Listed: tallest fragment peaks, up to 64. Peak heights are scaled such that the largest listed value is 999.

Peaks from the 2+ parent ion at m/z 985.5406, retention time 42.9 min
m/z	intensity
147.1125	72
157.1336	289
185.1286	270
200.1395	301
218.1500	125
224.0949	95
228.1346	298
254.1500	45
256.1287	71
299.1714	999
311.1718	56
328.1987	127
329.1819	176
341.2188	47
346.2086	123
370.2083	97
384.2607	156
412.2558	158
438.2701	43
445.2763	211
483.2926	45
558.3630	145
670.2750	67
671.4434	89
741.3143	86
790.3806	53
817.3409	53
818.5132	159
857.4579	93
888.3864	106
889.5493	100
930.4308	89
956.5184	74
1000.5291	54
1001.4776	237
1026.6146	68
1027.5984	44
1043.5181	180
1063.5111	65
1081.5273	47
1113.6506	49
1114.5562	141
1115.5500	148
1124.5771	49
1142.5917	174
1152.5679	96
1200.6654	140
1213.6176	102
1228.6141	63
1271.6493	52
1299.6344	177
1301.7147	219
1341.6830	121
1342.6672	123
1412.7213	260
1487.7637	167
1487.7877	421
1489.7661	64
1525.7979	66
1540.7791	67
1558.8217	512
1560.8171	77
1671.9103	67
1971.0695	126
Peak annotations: y1 +K = 147.1125, y2 +A = 218.1500, y3 +Q = 346.2086, y4 +V = 445.2763, y5 +L = 558.3630, y6 +L = 671.4434, y7 +F = 818.5132, y8 +A = 889.5493, y9 +H = 1026.6146, y10 +S = 1113.6506, y11 +S = 1200.6654, y12 +T = 1301.7147, y14 +GE = 1487.7877, y15 +A = 1558.8217, y16 +I = 1671.9103, b2 +AI = 185.1286, b3 +N = 299.1714, b4 +I = 412.2558, b5 +A = 483.2926, b11 = 1081.5273, b12 +A = 1152.5679, b13 +F = 1299.6344, b14 +L = 1412.7213, b15 +L = 1525.7979, y2-H2O = 200.1395, y3-H2O = 328.1987, y3-NH3 = 329.1819, b11-H2O = 1063.5111, a2 = 157.1336, a4 = 384.2607, a12 = 1124.5771, int. IN = 228.1346, int. INI = 341.2188
First choice: AINIAGETSSHAFLLVQAK, 0.99
Precursor mass error: +1.7 ppm; Intensity explained: 67%; Bond coverage: 16 of 18; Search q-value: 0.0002; Species: Mus musculus; Measured neutral mass: 1969.067 Da

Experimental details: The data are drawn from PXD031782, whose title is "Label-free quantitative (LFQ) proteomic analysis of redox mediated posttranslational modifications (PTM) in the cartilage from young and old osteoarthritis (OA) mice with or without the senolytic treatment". Sample organism: Mus musculus. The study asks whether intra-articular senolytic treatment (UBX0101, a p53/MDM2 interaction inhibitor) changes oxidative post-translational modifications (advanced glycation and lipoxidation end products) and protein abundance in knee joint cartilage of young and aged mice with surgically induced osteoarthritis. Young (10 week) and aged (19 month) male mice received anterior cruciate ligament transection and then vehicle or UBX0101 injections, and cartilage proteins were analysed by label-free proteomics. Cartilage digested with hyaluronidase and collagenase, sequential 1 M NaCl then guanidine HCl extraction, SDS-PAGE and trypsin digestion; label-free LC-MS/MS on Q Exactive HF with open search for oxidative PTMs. Conditions of this sample: strain: C57BL/6; material: knee joint cartilage; health: osteoarthritis (anterior cruciate ligament transection). The peptides come from proteins digested with trypsin. MS/MS acquired on Q Exactive HF.